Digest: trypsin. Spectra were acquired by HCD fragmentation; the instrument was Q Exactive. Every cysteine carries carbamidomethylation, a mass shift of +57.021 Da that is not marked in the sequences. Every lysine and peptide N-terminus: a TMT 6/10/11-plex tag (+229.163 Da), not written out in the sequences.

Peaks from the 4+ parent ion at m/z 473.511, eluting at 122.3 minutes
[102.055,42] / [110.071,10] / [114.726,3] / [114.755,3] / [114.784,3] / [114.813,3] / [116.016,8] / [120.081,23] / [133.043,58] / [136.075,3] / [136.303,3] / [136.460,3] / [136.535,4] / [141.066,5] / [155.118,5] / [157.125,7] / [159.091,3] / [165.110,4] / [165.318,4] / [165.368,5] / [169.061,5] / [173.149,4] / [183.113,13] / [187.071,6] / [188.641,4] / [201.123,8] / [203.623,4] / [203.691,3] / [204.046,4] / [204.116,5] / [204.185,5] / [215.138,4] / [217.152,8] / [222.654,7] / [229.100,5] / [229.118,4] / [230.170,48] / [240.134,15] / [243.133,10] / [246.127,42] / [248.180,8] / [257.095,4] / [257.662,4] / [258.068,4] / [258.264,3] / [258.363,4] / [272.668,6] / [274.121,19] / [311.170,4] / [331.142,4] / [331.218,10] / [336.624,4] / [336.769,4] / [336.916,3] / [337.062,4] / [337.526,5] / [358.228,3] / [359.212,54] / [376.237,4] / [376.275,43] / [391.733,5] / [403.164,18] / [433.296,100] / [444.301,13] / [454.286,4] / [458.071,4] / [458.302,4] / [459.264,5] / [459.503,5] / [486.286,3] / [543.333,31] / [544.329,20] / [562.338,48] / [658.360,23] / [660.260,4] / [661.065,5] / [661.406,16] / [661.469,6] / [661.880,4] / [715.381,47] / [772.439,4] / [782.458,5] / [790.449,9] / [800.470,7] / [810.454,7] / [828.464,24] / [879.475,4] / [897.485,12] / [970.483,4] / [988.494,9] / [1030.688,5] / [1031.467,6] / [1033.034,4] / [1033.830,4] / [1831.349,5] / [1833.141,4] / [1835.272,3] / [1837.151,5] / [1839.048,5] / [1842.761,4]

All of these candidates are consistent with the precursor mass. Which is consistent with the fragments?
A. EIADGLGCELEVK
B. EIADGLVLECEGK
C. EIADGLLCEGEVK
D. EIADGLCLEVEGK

Answer D: EIADGLCLEVEGK. Matches (b and y ions) = 7 for A, 10 for B, 9 for C and 13 for D.

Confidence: very strong, 99%
Labelled peaks: 376.275 = y1, 188.641 = y1 2+, 433.296 = y2, 217.152 = y2 2+, 562.338 = y3, 661.406 = y4, 790.449 = y5, 359.212 = b1, 543.333 = b3, 658.360 = b4, 715.381 = b5, 828.464 = b6, 988.494 = b7, 544.329 = y3-H2O, 272.668 = y3-H2O 2+, 772.439 = y5-H2O, 454.286 = b2-H2O, 810.454 = b6-H2O, 970.483 = b7-H2O, 331.218 = a1, 444.301 = a2, 800.470 = a6, 187.071 = internal-AD, 201.123 = internal-EV-CO, 215.138 = internal-LE-CO, 229.118 = internal-EV, 243.133 = internal-LE, 246.127 = internal-LC-CO, 274.121 = internal-LC, 331.142 = internal-GLC, 403.164 = internal-CLE, 102.055 = imm. E, 133.043 = imm. C(cam), 230.170 = whole tag